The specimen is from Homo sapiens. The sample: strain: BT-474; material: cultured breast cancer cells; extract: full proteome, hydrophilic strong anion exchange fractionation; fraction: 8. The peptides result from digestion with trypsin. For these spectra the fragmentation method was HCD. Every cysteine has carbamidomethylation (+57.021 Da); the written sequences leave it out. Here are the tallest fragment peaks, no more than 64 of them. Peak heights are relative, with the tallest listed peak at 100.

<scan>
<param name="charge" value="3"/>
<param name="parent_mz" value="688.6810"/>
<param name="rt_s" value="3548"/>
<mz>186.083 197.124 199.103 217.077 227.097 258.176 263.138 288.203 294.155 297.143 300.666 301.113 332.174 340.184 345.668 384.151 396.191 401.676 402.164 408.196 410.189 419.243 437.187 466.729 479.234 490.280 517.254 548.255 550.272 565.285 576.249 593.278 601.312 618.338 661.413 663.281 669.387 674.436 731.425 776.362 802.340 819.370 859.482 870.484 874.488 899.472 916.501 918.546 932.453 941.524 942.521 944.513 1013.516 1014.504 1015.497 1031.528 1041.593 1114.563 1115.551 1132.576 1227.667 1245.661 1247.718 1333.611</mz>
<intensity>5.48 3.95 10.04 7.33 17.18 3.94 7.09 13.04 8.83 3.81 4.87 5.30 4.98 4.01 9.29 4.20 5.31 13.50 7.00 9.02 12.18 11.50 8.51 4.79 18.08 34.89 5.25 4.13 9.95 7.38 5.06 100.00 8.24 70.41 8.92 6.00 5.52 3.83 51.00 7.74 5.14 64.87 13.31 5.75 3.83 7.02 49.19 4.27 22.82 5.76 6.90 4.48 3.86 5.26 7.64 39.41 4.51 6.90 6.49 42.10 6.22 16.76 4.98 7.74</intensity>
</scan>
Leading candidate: [Carbamyl]-IHNANPELTDGQIQAMLR
Confidence: near certain
Modified residues: carbamylation on the N-terminus | Monoisotopic mass: 2063.0218 Da | Error: -0.3 ppm | Intensity explained: 81% | Backbone bonds with an ion: 15 of 17 | Protein: Acetyl-CoA carboxylase 1 (ACACA, Q13085) | Residues: 2232-2249 | Precursor neutral mass: 2063.021 Da
Labelled peaks: 288.203: y2; 294.155: b2; 297.143: b5(2+); 301.113: int DGQ; 340.184: int PEL; 345.668: b6(2+); 401.676: b7-17(2+); 402.164: int TDGQ; 408.196: b3; 410.189: b7(2+); 419.243: y3; 437.187: int HNAN; 466.729: b8(2+); 479.234: b4; 490.280: y4; 517.254: b9(2+); 565.285: a5; 576.249: b5-17; 593.278: b5; 601.312: y5-17; 618.338: y5; 731.425: y6; 802.340: b7-17; 819.370: b7; 859.482: y7; 899.472: y8-17; 916.501: y8; 932.453: b8; 1013.516: y9-18; 1014.504: y9-17; 1015.497: b9-18; 1031.528: y9; 1114.563: y10-18; 1115.551: y10-17; 1132.576: y10; 1245.661: y11; 1333.611: b12